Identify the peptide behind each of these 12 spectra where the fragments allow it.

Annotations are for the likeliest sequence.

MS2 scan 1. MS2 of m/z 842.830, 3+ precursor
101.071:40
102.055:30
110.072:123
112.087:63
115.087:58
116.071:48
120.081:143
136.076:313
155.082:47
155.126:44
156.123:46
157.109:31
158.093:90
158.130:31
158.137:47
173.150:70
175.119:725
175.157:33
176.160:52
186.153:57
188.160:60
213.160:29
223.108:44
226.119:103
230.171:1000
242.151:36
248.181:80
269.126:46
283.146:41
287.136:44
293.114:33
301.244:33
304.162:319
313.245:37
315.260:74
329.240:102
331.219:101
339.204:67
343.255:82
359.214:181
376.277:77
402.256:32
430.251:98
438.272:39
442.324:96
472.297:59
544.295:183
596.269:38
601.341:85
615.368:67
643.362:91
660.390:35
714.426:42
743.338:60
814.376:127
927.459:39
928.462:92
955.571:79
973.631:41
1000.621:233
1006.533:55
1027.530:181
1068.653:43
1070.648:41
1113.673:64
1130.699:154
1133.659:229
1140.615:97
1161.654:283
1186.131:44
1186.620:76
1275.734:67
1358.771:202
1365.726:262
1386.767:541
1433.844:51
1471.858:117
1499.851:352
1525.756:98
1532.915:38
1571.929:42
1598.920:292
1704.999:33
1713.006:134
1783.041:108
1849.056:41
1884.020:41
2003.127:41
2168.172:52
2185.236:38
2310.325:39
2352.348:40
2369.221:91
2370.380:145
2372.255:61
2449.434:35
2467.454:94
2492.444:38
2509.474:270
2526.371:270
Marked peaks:
101.07	immonium Q
102.06	immonium E
112.09	immonium R-NH3
157.11	y1-H2O
158.09	y1-NH3
175.12	y1
230.17	intact tag
315.26	a1
331.22	y2
343.26	b1
472.30	b2
601.34	b3
714.43	b4
955.57	b6
1068.65	b7
1113.67	y7-NH3
1130.70	y7
1571.93	y11
First choice: (tmt)-IEELQLIVNDK(tmt)SQNLRR (near certain, 99%)

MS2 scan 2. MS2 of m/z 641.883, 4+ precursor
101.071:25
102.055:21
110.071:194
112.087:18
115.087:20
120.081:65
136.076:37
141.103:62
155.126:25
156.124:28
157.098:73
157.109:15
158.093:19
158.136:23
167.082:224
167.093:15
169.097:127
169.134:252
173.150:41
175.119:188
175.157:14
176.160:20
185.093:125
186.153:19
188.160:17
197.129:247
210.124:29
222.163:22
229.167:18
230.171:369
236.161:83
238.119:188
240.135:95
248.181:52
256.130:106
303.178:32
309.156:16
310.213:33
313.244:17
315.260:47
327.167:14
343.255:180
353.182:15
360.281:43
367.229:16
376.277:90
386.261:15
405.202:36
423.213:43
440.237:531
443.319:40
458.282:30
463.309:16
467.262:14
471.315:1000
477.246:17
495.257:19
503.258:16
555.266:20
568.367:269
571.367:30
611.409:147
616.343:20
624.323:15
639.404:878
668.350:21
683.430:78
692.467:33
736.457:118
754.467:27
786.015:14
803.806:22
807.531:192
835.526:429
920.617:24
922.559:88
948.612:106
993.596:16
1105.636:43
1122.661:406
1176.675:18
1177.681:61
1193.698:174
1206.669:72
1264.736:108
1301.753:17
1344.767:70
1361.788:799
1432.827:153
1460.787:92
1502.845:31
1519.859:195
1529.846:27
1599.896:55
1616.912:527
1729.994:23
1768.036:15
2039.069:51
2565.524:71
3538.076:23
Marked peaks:
101.07	immonium Q
110.07	immonium H
112.09	immonium R-NH3
141.10	PA-CO internal
157.10	PS-CO internal
157.11	y1-H2O
158.09	y1-NH3
167.08	PS-H2O internal
169.10	PA internal
169.13	PV-CO internal
175.12	y1
185.09	PS internal
197.13	PV internal
230.17	intact tag
238.12	PSA-H2O internal
240.14	APA internal
256.13	PSA internal
303.18	y2
310.21	PVI internal
315.26	a1
327.17	SAPA internal
343.26	b1
353.18	PSAP internal
423.21	y3-NH3
440.24	y3
443.32	a2
471.32	b2
495.26	PSAPAA internal
555.27	y4
568.37	b3
611.41	a4
639.40	b4
668.35	y5
683.43	PK(tmt)LD internal
736.46	b5
807.53	a6
835.53	b6
920.62	a7
948.61	b7
1105.64	y7-NH3
1122.66	y7
1176.68	y8-NH3
1193.70	y8
1264.74	y9
1344.77	y10-NH3
1361.79	y10
1432.83	y11
1502.85	y12-NH3
1519.86	y12
1599.90	y13-NH3
1616.91	y13
1729.99	y14
First choice: (tmt)-LQPAPVIPSAPAAPK(tmt)LDHQR (near certain, 99%)

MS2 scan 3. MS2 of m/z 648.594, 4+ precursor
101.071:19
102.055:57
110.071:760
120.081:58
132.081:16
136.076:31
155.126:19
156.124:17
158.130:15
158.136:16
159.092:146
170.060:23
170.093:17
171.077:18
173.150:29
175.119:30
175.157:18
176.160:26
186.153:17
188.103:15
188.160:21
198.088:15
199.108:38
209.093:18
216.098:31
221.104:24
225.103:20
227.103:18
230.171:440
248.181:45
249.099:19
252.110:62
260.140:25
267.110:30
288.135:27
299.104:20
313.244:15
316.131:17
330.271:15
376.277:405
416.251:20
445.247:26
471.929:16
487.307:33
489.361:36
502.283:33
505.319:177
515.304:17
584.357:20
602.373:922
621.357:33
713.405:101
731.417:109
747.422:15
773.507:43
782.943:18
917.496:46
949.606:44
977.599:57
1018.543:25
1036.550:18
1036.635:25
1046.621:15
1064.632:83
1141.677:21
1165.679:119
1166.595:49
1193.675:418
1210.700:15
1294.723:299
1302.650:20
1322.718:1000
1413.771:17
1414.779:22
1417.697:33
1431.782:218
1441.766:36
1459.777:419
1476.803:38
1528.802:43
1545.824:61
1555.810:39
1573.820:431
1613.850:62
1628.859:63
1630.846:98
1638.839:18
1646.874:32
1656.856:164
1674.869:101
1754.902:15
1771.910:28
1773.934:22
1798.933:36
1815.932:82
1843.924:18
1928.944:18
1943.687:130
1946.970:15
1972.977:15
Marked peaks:
102.06	immonium E
110.07	immonium H
120.08	immonium F
159.09	immonium W
188.10	NT-CO internal
198.09	NT-H2O internal
199.11	EP-CO internal
209.09	EP-H2O internal
216.10	NT internal
227.10	EP internal
230.17	intact tag
249.10	EH-H2O internal
252.11	HN internal
260.14	TW-CO internal
267.11	EH internal
288.14	TW internal
316.13	WE internal
376.28	y1
416.25	b1
487.31	y2-H2O
505.32	y2
584.36	y3-H2O
602.37	y3
713.41	y4-H2O
731.42	y4
773.51	b2
917.50	y5
949.61	a4
977.60	b4
1018.54	y6
1036.64	a5
1046.62	b5-H2O
1064.63	b5
1165.68	a6
1193.68	b6
1294.72	a7
1322.72	b7
1431.78	a8
1441.77	b8-H2O
1459.78	b8
1545.82	a9
1555.81	b9-H2O
1573.82	b9
1646.87	a10
1656.86	b10-H2O
1674.87	b10
1843.92	b11-NH3
1972.98	b12-NH3
First choice: (tmt)-WK(tmt)GFSEEHNTWEPEK(tmt) (near certain, 99%)

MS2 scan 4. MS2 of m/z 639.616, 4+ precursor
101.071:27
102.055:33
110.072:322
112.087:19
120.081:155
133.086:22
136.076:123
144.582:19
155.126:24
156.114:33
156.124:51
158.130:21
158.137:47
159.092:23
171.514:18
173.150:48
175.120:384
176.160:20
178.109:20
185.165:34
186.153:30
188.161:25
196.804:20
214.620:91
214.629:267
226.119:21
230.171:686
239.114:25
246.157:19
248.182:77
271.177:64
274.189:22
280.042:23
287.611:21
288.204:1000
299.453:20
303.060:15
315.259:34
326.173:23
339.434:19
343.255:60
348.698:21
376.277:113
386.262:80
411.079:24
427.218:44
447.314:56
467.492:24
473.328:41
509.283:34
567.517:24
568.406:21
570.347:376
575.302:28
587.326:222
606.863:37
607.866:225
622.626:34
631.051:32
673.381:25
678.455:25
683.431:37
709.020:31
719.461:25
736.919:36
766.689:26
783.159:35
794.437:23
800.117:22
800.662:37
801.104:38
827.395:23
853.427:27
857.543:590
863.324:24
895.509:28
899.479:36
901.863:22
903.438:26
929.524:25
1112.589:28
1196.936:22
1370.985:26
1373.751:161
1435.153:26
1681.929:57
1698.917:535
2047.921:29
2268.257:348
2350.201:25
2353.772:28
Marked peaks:
102.06	immonium E
110.07	immonium H
112.09	immonium R-NH3
136.08	immonium Y
175.12	y1
230.17	intact tag
271.18	y2-NH3
288.20	y2
315.26	a1
326.17	PLD internal
343.26	b1
427.22	b5++
568.41	K(tmt)PL internal
570.35	DPK(tmt) internal
587.33	b3
683.43	K(tmt)PLD internal
853.43	b5
857.54	y5
895.51	PLDPK(tmt)D internal
1373.75	b7
1698.92	b10
2268.26	b13
First choice: (tmt)-LEDHEYK(tmt)PLDPK(tmt)DIR (near certain, 99%)

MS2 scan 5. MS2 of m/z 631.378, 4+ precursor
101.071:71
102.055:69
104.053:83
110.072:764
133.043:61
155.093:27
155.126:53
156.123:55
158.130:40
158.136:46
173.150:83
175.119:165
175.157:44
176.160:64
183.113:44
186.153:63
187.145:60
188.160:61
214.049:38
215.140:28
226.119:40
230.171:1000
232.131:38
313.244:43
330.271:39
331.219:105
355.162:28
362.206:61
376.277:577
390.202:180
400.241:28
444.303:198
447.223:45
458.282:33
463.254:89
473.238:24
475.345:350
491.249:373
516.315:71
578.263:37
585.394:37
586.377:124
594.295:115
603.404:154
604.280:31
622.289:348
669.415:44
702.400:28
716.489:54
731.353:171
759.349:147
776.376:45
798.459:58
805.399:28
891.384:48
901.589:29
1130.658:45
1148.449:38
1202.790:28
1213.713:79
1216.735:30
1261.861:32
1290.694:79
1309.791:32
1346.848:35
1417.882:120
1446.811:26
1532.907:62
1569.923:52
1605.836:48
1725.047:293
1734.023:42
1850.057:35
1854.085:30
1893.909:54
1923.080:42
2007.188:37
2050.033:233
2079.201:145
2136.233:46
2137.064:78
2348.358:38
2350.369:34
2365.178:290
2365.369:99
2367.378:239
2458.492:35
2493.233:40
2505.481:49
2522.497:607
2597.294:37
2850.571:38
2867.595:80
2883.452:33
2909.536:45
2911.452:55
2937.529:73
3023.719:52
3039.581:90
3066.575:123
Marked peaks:
101.07	immonium Q
102.06	immonium E
175.12	y1
230.17	intact tag
331.22	b1
444.30	b2
516.32	y4
669.42	b4
798.46	b5
1213.71	y8
1309.79	b8
1725.05	y11
1854.09	y12
2007.19	b12
2079.20	y14
2136.23	b13
2522.50	parent
First choice: (tmt)-TLPQEPGK(tmt)PQK(tmt)DEVLR (very likely, 90%)

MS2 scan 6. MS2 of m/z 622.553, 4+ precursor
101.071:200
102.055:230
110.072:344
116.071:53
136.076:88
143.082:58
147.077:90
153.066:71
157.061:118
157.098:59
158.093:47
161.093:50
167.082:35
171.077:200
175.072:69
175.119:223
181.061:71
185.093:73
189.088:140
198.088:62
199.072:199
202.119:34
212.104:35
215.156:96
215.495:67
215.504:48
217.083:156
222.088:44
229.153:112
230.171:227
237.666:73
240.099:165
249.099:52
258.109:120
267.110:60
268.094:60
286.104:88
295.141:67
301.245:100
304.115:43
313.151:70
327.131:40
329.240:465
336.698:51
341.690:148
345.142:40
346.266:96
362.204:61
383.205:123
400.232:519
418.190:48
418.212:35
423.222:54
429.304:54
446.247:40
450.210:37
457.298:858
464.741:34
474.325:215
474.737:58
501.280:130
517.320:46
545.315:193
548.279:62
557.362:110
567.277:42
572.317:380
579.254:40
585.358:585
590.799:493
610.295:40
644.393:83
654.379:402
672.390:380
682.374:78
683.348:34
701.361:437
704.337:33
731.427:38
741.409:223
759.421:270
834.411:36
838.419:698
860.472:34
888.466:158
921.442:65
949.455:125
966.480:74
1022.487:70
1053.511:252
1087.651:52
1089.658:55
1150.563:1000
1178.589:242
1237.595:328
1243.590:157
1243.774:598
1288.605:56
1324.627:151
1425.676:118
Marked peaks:
101.07	immonium Q
102.06	immonium E
110.07	immonium H
147.08	SS-CO internal
157.06	SS-H2O internal
157.10	SP-CO internal
158.09	y1-NH3
161.09	ST-CO internal
167.08	SP-H2O internal
171.08	ST-H2O internal
175.07	SS internal
175.12	y1
185.09	SP internal
189.09	ST internal
199.07	SE-H2O internal
217.08	SE internal
230.17	intact tag
249.10	HE-H2O internal
267.11	HE internal
286.10	SSE-H2O internal
295.14	PSQ-H2O internal
301.25	a1
304.12	SSE internal
313.15	PSQ internal
329.24	b1
383.21	y4-NH3
400.23	y4
429.30	a2
450.21	PSQH internal
457.30	b2
474.74	y9-H2O++
501.28	y5
557.36	a3
567.28	y11-NH3++
572.32	y6
579.25	PSQHE internal
585.36	b3
610.30	y12-H2O++
644.39	a4
654.38	b4-H2O
672.39	b4
683.35	y7-H2O
701.36	y7
704.34	y14-H2O++
731.43	a5
741.41	b5-H2O
759.42	b5
838.42	y8
860.47	a6
888.47	b6
949.46	y9-NH3
966.48	y9
1053.51	y10
1150.56	y11
1237.60	y12
1324.63	y13
1425.68	y14
First choice: (tmt)-VQQSSESSTSSPSQHEATPGAR (near certain, 99%)

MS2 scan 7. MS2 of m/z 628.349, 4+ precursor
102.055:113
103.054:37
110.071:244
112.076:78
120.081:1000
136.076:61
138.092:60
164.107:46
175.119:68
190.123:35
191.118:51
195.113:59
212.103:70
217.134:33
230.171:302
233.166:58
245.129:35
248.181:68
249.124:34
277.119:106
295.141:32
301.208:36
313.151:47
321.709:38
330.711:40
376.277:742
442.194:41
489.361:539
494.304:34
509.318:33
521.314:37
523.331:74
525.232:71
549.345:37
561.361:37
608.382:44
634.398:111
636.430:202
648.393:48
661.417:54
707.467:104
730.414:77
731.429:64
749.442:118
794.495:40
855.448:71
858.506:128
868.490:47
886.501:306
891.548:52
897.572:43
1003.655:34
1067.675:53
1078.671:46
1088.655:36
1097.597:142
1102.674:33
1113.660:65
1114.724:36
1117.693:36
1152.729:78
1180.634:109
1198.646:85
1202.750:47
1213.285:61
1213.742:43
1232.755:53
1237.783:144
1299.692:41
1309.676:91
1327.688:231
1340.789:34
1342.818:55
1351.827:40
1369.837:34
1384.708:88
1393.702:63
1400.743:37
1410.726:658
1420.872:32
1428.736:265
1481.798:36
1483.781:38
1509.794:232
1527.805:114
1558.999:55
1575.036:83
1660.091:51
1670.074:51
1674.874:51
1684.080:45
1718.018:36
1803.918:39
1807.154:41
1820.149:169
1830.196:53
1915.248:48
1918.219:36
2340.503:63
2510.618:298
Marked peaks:
102.06	immonium E
110.07	immonium H
120.08	immonium F
212.10	PN internal
230.17	intact tag
249.12	FE-CO internal
277.12	FE internal
295.14	PNT-H2O internal
301.21	b1
313.15	PNT internal
376.28	y1
442.19	PNTE internal
489.36	y2
561.36	b3
636.43	y3
648.39	b4
707.47	y4
731.43	b5-H2O
749.44	b5
858.51	a6
868.49	b6-H2O
886.50	b6
1097.60	b8
1180.63	b9-H2O
1198.65	b9
1299.69	a10
1309.68	b10-H2O
1327.69	b10
1400.74	a11
1410.73	b11-H2O
1428.74	b11
1509.79	b12-H2O
1527.81	b12
1674.87	b13
1803.92	b14
First choice: (tmt)-AFLSTHPNTETVFEAFLK(tmt) (near certain, 99%)

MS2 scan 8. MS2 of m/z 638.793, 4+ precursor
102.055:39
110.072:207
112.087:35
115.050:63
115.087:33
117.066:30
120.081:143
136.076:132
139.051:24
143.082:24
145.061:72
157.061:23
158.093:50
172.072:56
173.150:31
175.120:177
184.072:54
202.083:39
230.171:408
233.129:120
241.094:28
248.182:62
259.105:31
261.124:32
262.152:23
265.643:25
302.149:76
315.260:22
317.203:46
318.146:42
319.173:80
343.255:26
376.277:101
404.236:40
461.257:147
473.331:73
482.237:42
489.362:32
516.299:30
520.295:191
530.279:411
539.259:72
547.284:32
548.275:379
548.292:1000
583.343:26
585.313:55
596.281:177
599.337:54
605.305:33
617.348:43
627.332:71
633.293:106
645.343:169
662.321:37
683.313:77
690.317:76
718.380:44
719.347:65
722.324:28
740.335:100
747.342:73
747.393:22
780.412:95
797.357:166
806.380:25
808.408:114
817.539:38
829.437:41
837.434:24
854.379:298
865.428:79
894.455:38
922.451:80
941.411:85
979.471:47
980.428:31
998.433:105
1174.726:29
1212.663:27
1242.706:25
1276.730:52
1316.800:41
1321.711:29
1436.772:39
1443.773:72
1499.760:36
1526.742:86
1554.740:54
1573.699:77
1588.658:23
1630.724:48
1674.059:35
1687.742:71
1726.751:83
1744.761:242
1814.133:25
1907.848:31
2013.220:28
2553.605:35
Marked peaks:
102.06	immonium E
112.09	immonium R-NH3
120.08	immonium F
136.08	immonium Y
158.09	y1-NH3
175.12	y1
718.38	y6-H2O
865.43	y7
922.45	y8
979.47	y9
1573.70	b13
1630.72	b14
1687.74	b15
First choice: (ac)-M(ox)M(ox)DQARSAFSNLFGGEPLSYTR (toss-up, 60%)

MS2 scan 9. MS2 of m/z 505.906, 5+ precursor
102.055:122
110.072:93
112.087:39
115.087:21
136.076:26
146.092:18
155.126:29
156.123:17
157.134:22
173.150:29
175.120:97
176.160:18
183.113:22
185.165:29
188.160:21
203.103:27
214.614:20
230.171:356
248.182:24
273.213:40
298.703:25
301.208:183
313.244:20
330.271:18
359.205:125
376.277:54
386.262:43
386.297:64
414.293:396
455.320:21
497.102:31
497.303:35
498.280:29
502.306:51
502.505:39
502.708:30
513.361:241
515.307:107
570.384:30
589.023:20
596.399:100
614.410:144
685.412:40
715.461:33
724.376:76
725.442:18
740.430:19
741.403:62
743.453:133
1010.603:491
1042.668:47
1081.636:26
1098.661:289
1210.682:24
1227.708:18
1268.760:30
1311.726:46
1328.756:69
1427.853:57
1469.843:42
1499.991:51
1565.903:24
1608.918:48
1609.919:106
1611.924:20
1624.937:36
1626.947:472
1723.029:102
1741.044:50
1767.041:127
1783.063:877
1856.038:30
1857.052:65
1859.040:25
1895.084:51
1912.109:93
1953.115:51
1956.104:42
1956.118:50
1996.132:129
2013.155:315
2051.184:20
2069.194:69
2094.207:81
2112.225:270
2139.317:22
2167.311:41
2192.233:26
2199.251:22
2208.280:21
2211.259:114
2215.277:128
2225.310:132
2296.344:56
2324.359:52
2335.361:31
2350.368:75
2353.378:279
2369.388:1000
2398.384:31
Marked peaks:
102.06	immonium E
112.09	immonium R-NH3
175.12	y1
230.17	intact tag
273.21	a1
301.21	b1
359.21	y3
386.30	a2
414.29	b2
455.32	PK(tmt) internal
498.28	y4-NH3
502.31	parent-H2O^5
502.51	parent-NH3^5
502.71	parent-NH3^5 M+1
513.36	b3
515.31	y4
596.40	b4-H2O
614.41	b4
685.41	TEPK(tmt) internal
715.46	a5
724.38	y6-NH3
725.44	b5-H2O
741.40	y6
743.45	b5
1042.67	PK(tmt)TEK(tmt) internal
1081.64	y7-NH3
1098.66	y7
1210.68	y8-NH3
1227.71	y8
1311.73	y9-NH3
1328.76	y9
1427.85	b9
1783.06	y11
1895.08	y12-NH3
1912.11	y12
1996.13	y13-NH3
2013.16	y13
2094.21	y14-H2O
2112.23	y14
2139.32	a13
2167.31	b13
2208.28	y15-NH3
2225.31	y15
First choice: (tmt)-AIVTEPK(tmt)TEK(tmt)PERPSR (near certain, 99%)

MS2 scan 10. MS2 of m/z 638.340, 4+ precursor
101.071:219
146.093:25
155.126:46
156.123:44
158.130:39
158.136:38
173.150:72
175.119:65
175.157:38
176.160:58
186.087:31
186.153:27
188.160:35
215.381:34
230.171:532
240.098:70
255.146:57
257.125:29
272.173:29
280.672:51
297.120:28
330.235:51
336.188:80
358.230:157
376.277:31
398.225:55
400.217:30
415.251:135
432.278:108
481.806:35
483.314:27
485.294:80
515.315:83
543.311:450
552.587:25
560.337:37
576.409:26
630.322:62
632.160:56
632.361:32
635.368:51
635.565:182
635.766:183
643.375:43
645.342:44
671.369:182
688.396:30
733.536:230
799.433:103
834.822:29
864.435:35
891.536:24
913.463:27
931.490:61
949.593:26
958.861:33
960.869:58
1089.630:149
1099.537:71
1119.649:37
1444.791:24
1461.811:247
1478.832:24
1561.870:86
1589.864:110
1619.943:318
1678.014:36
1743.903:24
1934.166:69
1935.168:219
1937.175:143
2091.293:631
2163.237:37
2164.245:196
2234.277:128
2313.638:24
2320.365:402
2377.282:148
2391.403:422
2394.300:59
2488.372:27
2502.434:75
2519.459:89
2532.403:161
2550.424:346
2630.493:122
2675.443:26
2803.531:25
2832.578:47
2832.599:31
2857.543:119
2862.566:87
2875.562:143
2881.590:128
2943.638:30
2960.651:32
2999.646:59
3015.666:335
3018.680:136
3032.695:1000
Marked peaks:
101.07	immonium Q
175.12	y1
230.17	intact tag
255.15	y2-NH3
272.17	y2
485.29	b3
630.32	y6
864.44	y8
1444.79	b12-NH3
1461.81	b12
1561.87	a13
1589.86	b13
First choice: (tmt)-SPAPVQSPRPQSQPPHSSPSPR (very likely, 90%)

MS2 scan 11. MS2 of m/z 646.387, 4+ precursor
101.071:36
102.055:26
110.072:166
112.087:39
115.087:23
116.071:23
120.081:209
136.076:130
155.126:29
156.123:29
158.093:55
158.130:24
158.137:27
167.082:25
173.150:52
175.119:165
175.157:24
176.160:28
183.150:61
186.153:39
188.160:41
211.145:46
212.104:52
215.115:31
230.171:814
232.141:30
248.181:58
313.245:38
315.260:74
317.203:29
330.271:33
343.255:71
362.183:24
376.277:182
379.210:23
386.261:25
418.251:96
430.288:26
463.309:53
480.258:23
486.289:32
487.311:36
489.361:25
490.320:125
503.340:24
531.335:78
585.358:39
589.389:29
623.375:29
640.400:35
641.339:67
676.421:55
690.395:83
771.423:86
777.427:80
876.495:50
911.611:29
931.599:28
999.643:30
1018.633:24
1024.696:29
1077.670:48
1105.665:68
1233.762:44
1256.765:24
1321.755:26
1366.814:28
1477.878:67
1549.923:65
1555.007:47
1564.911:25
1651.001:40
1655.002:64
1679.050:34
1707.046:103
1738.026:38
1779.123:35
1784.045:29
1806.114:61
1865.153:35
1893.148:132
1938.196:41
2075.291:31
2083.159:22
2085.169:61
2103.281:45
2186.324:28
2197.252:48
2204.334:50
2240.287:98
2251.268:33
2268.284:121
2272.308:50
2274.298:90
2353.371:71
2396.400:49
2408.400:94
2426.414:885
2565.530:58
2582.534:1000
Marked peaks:
112.09	immonium R-NH3
120.08	immonium F
158.09	y1-NH3
175.12	y1
215.12	y2-NH3
230.17	intact tag
232.14	y2
315.26	a1
343.26	b1
362.18	y3-NH3
379.21	y3
430.29	b2
480.26	y4
690.40	y6
777.43	y7
876.50	y8
931.60	b5
1018.63	b6
1077.67	a7
1105.67	b7
1233.76	y9
1477.88	y11
1564.91	y12
1679.05	a10
1707.05	b10
1806.11	b11
1865.15	a12
1893.15	b12
2075.29	a14
2103.28	b14
2186.32	b15-H2O
2204.33	b15
2240.29	y17
2582.53	parent
First choice: (tmt)-ISSGK(tmt)SSPFK(tmt)VSPLTFGR (near certain, 99%)

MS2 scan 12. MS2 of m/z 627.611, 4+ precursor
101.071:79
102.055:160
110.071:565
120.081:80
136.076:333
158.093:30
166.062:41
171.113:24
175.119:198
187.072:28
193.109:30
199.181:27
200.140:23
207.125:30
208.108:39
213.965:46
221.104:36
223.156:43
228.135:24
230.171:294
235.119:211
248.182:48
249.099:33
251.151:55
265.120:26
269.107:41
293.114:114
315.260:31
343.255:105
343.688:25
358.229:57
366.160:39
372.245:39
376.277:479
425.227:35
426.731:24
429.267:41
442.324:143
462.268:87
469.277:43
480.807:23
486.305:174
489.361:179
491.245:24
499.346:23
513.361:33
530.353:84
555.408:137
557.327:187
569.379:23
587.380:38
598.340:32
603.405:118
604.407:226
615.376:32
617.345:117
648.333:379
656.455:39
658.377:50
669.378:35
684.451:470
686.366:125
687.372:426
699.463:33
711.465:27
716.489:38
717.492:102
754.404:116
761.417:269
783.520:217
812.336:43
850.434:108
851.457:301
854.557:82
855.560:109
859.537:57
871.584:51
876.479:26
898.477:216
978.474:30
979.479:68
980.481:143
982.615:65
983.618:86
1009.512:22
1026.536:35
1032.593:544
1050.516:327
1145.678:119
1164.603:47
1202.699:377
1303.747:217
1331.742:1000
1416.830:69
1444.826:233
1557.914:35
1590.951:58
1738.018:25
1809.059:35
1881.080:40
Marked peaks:
102.06	immonium E
110.07	immonium H
158.09	y1-NH3
175.12	y1
230.17	intact tag
366.16	PHM internal
469.28	y4-NH3
486.31	y4
617.35	y5
754.40	y6
851.46	y7
1032.59	b6
1145.68	b7
1202.70	b8
1303.75	a9
1331.74	b9
1416.83	a10
1444.83	b10
1557.91	b11
First choice: (tmt)-K(tmt)MAAGDIGELLVPHMPTIR (near certain, 99%)

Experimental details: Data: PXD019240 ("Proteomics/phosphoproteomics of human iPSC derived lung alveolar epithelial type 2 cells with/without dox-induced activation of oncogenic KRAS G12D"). Organism: Homo sapiens. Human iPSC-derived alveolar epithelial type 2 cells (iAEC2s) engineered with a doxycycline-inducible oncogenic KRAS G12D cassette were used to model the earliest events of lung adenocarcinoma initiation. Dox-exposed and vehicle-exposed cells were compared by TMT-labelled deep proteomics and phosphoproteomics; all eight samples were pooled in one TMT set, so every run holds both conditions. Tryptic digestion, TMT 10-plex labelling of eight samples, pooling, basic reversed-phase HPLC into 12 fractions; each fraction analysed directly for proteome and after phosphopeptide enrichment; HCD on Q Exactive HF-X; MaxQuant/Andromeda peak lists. The digest was prepared with trypsin. MS used: Q Exactive HF-X. Peaks come from MaxQuant's processed lists, in which most multiply charged fragments are given as 1+.